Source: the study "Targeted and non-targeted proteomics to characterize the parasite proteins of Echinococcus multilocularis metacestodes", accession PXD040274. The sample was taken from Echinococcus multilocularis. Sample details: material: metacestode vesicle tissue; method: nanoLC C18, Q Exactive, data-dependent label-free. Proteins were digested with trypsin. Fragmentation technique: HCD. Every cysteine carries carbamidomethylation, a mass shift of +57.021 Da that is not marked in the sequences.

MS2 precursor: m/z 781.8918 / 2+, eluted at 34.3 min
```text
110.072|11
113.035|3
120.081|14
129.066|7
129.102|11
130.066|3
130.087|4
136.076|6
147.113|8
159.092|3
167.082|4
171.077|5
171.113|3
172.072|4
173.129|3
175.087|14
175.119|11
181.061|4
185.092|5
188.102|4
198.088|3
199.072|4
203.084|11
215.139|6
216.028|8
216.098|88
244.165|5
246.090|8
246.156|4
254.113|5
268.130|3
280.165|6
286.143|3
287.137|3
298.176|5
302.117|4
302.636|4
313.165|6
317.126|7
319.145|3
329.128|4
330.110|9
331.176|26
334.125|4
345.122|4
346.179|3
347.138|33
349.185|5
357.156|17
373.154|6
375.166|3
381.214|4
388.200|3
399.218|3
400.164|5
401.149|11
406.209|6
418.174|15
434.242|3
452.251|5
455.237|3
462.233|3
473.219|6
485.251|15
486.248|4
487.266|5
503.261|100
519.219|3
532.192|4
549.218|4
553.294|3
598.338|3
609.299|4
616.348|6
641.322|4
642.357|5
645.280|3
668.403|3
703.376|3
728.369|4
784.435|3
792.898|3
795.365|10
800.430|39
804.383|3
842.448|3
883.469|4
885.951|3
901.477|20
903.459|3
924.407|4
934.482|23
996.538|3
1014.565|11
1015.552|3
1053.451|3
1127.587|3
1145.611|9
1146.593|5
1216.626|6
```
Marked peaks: 147.113: y1 +K, 349.185: y2 +W(ox), 406.209: y3 +G, 503.261: y4 +P, 616.348: y5 +L, 703.376: y6 +S, 800.430: y7 +P, 901.477: y8 +T, 1014.565: y9 +L, 1145.611: y10 +M, 1216.626: y11 +A, 216.098: b2 +TN, 347.138: b3 +M, 418.174: b4 +A, 549.218: b5 +M, 129.102: y1-H2O, 130.087: y1-NH3, 331.176: y2-H2O, 388.200: y3-H2O, 485.251: y4-H2O, 883.469: y8-H2O, 996.538: y9-H2O, 1127.587: y10-H2O, 198.088: b2-H2O, 199.072: b2-NH3, 329.128: b3-H2O, 330.110: b3-NH3, 400.164: b4-H2O, 401.149: b4-NH3, 532.192: b5-NH3, 645.280: b6-NH3, 188.102: a2, 319.145: a3, 167.082: internal-PS-H2O, 185.092: internal-PS, 203.084: internal-MA, 215.139: internal-LT, 246.090: internal-NM, 280.165: internal-PSL-H2O, 298.176: internal-PSL, 317.126: internal-NMA, 334.125: internal-MAM, 346.179: internal-MLT, 357.156: internal-PGW(ox), 452.251: internal-PSLPG, 159.092: imm. W
Peptide: TNMAMLTPSLPGW(ox)K
Match confidence: almost certain
Other contenders: none in contention
Modifications: oxidation on W13; Calculated monoisotopic mass: 1561.7633 Da; Intensity explained: 67%; Observed mass: 1561.769 Da; Stretches of unproven order: T1-N2